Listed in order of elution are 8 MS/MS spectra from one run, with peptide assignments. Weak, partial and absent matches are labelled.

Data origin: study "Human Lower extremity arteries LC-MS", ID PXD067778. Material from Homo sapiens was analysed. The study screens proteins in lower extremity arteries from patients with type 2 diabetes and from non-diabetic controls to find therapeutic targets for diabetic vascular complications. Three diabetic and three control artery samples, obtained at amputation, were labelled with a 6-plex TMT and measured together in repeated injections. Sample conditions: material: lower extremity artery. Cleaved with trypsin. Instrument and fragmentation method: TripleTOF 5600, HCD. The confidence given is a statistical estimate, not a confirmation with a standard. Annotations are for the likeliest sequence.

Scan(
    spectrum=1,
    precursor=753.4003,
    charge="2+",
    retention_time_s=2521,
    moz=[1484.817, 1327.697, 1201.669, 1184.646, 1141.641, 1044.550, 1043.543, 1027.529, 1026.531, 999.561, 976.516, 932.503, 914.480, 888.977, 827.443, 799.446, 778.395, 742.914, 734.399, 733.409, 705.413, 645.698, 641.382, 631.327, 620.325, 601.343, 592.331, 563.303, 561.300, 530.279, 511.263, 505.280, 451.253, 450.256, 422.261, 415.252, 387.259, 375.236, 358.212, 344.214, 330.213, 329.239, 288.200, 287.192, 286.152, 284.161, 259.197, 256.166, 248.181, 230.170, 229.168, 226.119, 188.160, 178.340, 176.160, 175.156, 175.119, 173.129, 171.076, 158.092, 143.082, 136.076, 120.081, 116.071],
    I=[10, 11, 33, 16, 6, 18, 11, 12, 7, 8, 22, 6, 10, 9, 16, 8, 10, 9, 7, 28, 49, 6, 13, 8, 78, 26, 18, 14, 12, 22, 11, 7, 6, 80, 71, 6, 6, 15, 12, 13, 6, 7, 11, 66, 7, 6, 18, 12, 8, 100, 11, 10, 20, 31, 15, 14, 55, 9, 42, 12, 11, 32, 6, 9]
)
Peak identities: y1 = 175.119, y8 = 976.516, b1 = 344.214, b2 = 415.252, b3 = 530.279, b4 = 631.327, b5 = 778.395, y1-NH3 = 158.092, y2-NH3 = 286.152, y4-NH3 = 511.263, a2 = 387.259, imm(F) = 120.081, cleaved tag = 230.170
Sequences that fit:
1. [TMT6plex]-NAN[Deamidated]TFISPQQR	favoured

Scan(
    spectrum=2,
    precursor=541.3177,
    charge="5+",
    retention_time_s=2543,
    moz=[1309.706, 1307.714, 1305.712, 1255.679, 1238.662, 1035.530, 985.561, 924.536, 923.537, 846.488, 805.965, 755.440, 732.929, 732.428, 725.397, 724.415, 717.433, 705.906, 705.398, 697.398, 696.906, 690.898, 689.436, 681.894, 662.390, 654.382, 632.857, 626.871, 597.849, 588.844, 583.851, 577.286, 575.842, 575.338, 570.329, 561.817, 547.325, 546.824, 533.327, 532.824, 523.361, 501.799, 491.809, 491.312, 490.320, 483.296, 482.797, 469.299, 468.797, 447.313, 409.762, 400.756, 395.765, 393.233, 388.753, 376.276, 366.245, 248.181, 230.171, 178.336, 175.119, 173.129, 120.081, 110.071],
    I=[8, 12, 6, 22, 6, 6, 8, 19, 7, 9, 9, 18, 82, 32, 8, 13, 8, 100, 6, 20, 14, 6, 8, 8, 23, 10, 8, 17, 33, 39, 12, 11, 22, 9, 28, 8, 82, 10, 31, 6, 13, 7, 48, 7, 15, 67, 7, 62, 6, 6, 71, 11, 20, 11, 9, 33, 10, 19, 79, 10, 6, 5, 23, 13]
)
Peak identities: y1 = 376.276, y2 = 490.320, y5 = 846.488, y6(2+) = 501.799, y7(2+) = 575.338, b3(2+) = 366.245, b4(2+) = 409.762, b5(2+) = 483.296, b6(2+) = 547.325, b7(2+) = 597.849, b9(2+) = 690.898, y6-NH3 = 985.561, b4-H2O(2+) = 400.756, b7-H2O(2+) = 588.844, b9-H2O(2+) = 681.894, imm(F) = 120.081, cleaved tag = 230.171, y7(2+) iso1 = 575.842
Sequences that fit:
1. [TMT6plex]-K[TMT6plex]GSSFQTVSAVFRENLNK[TMT6plex] with an M+3 precursor	secure
Monoisotopic mass: 2698.5375 Da
Intensity explained: 40%
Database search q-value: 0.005
Protein's organism: Homo sapiens

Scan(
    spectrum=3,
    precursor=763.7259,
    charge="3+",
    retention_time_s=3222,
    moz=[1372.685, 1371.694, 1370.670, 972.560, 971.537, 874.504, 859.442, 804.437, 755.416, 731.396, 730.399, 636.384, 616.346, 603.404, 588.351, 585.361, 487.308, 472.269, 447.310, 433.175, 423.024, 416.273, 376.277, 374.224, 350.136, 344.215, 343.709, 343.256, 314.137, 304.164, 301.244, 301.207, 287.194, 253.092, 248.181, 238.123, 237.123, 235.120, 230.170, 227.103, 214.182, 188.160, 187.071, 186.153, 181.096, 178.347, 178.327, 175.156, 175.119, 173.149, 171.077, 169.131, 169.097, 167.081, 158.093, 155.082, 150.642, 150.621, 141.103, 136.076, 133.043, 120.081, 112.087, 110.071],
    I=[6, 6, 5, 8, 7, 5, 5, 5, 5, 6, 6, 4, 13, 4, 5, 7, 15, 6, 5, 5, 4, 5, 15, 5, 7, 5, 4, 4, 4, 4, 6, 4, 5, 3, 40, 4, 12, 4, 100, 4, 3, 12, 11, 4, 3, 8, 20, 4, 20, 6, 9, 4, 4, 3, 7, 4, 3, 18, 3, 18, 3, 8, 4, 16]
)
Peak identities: y1 = 175.119, y8 = 874.504, y9 = 971.537, b2 = 416.273, b3 = 487.308, b4 = 616.346, b5 = 730.399, b6 = 859.442, y1-NH3 = 158.093, a1 = 301.244, imm(R-NH3) = 112.087, cleaved tag = 230.170, b5 iso1 = 731.396
Sequences that fit:
1. [TMT6plex]-VSAENENGEGTPSEITVVAR with an M+1 precursor	probable
Monoisotopic mass: 2287.1495 Da
Intensity explained: 35%
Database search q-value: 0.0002
Protein's organism: Homo sapiens

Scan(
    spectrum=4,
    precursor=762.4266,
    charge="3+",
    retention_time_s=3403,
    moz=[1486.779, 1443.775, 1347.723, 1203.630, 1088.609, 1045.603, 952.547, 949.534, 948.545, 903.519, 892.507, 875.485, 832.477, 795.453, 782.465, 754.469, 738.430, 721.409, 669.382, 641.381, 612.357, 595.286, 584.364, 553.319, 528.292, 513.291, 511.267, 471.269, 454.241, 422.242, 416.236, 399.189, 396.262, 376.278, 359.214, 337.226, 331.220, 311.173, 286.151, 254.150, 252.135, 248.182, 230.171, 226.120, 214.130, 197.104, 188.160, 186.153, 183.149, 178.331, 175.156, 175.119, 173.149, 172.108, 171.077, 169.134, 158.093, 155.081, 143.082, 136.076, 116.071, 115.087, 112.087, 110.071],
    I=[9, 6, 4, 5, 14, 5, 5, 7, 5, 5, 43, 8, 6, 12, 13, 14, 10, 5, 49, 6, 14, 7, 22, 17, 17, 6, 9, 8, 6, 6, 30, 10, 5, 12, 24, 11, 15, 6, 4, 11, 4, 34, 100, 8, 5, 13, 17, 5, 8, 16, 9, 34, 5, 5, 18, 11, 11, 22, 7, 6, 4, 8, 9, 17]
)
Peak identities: y1 = 175.119, y5 = 471.269, y6 = 528.292, y7 = 641.381, y8 = 738.430, y9 = 795.453, y10 = 892.507, y12(2+) = 553.319, b1 = 359.214, b2 = 416.236, b3 = 513.291, b4 = 612.357, b5 = 669.382, b6 = 782.465, b8 = 952.547, y1-NH3 = 158.093, y3-NH3 = 286.151, y5-NH3 = 454.241, y6-NH3 = 511.267, y8-NH3 = 721.409, y10-NH3 = 875.485, y12-NH3 = 1088.609, y13-NH3 = 1203.630, y16-NH3 = 1486.779, a1 = 331.220, a4 = 584.364, a6 = 754.469, internal P[Oxidation]G-CO = 143.082, internal GP = 155.081, internal P[Oxidation]G = 171.077, internal GR = 214.130, internal GPA = 226.120, internal PGP = 252.135, internal GPV = 254.150, internal GPVG = 311.173, internal P[Oxidation]GID = 399.189, internal PGPIG = 422.242, imm(R-NH3) = 112.087, cleaved tag = 230.171
Sequences that fit:
1. [TMT6plex]-EGPVGLP[Oxidation]GIDGRPGPIGPAGAR	favoured

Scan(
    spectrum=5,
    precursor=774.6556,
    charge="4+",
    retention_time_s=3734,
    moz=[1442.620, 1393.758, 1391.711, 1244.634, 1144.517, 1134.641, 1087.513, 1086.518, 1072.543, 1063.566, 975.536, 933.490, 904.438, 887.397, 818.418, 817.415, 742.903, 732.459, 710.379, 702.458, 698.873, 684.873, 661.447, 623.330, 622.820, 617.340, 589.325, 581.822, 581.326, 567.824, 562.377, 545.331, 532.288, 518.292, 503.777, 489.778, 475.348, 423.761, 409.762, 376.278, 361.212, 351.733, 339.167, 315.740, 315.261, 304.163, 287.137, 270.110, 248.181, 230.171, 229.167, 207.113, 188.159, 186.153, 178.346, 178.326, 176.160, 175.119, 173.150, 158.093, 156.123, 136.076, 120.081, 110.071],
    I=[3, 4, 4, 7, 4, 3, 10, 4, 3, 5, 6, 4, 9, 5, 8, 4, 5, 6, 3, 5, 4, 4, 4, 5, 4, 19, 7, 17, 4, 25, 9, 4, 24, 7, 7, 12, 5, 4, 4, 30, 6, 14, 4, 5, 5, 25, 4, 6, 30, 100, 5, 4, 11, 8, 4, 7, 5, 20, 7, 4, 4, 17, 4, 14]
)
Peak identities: y1 = 376.278, y2 = 475.348, y3 = 562.377, y4 = 661.447, y6 = 975.536, y9 = 1244.634, y9(2+) = 622.820, b2 = 702.458, b2(2+) = 351.733, b4(2+) = 423.761, b5(2+) = 503.777, b6 = 1063.566, b6(2+) = 532.288, b7(2+) = 581.822, b8(2+) = 617.340, b9(2+) = 698.873, y7-H2O = 1072.543, internal PGD = 270.110, imm(Y) = 136.076, cleaved tag = 230.171
Sequences that fit:
1. [TMT6plex]-K[TMT6plex]DGSC[Carbamidomethyl]GVAYVVQEPGDYEVSVK[TMT6plex] with a sodium ion in place of a proton (+21.982 Da); the site is not settled	probable
Protein's organism: Homo sapiens

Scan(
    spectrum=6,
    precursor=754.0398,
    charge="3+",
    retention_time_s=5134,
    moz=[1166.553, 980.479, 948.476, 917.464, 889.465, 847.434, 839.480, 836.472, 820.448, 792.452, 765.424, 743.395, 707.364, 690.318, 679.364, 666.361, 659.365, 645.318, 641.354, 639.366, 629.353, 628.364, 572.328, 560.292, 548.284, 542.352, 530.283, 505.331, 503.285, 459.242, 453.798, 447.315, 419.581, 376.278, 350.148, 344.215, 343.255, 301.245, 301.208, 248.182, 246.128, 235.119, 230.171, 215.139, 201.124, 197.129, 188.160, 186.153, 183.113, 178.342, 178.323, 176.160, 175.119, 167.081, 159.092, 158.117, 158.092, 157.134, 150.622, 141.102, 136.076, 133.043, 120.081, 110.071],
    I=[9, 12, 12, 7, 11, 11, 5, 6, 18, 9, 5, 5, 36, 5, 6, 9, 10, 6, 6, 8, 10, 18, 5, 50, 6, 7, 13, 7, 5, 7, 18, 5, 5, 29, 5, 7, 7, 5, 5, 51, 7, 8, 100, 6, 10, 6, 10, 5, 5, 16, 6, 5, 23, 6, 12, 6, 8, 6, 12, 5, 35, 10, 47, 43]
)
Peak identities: y1 = 175.119, y8 = 847.434, y9 = 948.476, y11 = 1166.553, b4 = 560.292, b5 = 707.364, b6 = 820.448, b7 = 980.479, y1-NH3 = 158.092, y5-NH3 = 645.318, a5 = 679.364, a6 = 792.452, imm(F) = 120.081, imm(C(cam)) = 133.043, imm(W) = 159.092, cleaved tag = 230.171
Sequences that fit:
1. [TMT6plex]-GTGDFIC[Carbamidomethyl]ISMTGGAPWGFR with an M+1 precursor	probable
Monoisotopic mass: 2258.0815 Da
Intensity explained: 43%
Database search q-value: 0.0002
Protein's organism: Homo sapiens

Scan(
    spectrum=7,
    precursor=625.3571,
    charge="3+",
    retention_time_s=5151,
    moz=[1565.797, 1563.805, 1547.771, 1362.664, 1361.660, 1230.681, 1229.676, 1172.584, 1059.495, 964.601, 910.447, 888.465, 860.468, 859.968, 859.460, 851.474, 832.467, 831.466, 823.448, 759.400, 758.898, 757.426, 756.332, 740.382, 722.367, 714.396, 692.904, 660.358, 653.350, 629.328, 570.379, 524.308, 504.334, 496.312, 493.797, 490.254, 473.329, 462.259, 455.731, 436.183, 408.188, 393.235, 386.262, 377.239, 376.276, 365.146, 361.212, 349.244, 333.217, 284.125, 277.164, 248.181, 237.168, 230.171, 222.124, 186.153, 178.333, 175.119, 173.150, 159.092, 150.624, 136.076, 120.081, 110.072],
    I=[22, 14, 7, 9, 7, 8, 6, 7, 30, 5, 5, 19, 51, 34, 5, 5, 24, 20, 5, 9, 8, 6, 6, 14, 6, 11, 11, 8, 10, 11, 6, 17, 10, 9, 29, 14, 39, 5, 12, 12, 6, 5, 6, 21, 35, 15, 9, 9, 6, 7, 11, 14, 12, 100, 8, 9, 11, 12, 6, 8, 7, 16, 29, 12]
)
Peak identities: y1 = 376.276, y3 = 504.334, y7 = 964.601, y11(2+) = 692.904, y12(2+) = 757.426, b1 = 361.212, b2 = 490.254, b4 = 660.358, b6 = 910.447, a1 = 333.217, a2 = 462.259, imm(Y) = 136.076, cleaved tag = 230.171
Sequences that fit:
1. [TMT6plex]-MELGIDLLAYGAK[TMT6plex], carrying a sodium ion in place of a proton (+21.982 Da) at an undetermined site	uncertain

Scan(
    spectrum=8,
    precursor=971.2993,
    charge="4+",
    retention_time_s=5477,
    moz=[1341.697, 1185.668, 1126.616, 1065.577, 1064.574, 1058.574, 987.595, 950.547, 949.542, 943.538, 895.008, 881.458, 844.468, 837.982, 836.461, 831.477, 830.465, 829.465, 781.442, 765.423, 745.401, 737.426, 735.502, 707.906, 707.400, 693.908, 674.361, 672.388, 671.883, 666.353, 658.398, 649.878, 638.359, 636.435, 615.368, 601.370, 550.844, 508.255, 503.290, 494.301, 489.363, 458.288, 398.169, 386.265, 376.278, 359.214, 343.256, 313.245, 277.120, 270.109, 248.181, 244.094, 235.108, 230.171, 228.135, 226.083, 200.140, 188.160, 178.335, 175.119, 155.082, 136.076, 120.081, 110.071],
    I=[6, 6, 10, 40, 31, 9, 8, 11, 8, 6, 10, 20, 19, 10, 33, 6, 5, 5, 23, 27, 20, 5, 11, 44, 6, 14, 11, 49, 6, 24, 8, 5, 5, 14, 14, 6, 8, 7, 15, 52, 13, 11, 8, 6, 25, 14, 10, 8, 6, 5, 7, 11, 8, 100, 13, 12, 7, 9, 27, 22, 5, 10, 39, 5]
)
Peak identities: y1 = 376.278, y2 = 489.363, y3 = 636.435, y4 = 735.502, b1 = 359.214, b2 = 458.288, b4 = 674.361, b5 = 745.401, b6 = 844.468, b7 = 943.538, b8 = 1058.574, internal PGD = 270.109, imm(F) = 120.081, imm(Y) = 136.076, cleaved tag = 230.171
Sequences that fit:
1. [TMT6plex]-EVSEAVVDTLESEYLK[TMT6plex]IPGDQ[Deamidated]VVSVVFIK[TMT6plex] with an M+1 precursor	favoured
2. [TMT6plex]-EVSEAVVDTLESEYLK[TMT6plex]IPGDQVVSVVFIK[TMT6plex] with an M+2 precursor	outside chance
The 1 Da shift has two readings: isotope or deamidation.
Protein's organism: Homo sapiens